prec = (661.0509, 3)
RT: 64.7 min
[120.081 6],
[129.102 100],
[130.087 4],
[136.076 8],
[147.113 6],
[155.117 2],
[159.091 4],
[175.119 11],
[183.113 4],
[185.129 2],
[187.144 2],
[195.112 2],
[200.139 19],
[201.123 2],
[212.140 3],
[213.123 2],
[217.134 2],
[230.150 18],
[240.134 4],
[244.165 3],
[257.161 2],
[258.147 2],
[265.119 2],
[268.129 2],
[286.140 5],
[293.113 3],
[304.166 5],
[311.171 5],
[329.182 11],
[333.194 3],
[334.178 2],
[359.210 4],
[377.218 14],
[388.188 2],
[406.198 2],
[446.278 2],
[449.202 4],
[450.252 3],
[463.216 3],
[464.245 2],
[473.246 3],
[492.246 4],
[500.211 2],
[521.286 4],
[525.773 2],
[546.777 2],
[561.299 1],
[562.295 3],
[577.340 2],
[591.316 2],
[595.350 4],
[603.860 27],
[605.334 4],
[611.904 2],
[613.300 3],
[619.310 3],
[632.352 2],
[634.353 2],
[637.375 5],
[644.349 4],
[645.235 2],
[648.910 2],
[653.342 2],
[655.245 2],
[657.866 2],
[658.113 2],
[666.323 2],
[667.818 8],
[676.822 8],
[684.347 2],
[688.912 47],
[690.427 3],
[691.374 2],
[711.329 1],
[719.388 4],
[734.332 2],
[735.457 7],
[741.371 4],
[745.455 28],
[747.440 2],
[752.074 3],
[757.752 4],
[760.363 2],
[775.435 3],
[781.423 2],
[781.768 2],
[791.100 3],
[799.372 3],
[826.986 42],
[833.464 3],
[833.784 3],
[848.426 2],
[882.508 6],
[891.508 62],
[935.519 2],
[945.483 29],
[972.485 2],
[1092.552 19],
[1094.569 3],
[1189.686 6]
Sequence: AKEYLGIPFARPPVGPLR (prob. 90%)
Modified residues: none | Chemical formula: C94H149N25O22 | Mass error: -0.0 ppm | Bond coverage: 9 of 17 | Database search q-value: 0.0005 | Protein's organism: Dicentrarchus labrax
Matched peaks:
- 120.081: imm F
- 136.076: imm Y
- 175.119: y1
- 183.113: b2-NH3
- 195.112: int PP
- 200.139: b2
- 240.134: int KE-H2O
- 258.147: int KE
- 265.119: int EY-CO
- 293.113: int EY
- 311.171: b3-H2O
- 329.182: b3
- 334.178: int YLG
- 388.188: int EYL-H2O
- 406.198: int EYL
- 446.278: y8++
- 463.216: int EYLG
- 492.246: b4
- 595.350: y11-NH3++
- 603.860: y11++
- 605.334: b5
- 637.375: y17+++
- 688.912: y13++
- 735.457: y7
- 745.455: y14++
- 747.440: a7
- 775.435: b7
- 826.986: y15++
- 882.508: y16-H2O++
- 891.508: y16++
- 1189.686: y11-NH3
Probably mixed in: TKFPESWLWK, charge 2, m/z 661.35; its peaks: y1 147.113, b2 230.150, y2 333.194, b3 377.218, y4 632.352, y5 719.388, y6 848.426, y7 945.483, y8 1092.552

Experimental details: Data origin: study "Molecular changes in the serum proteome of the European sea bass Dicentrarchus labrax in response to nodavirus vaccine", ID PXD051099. Sample species: Dicentrarchus labrax. Sample details: material: blood serum. The digest was prepared with trypsin. For these measurements the instrument was Orbitrap Exploris 480.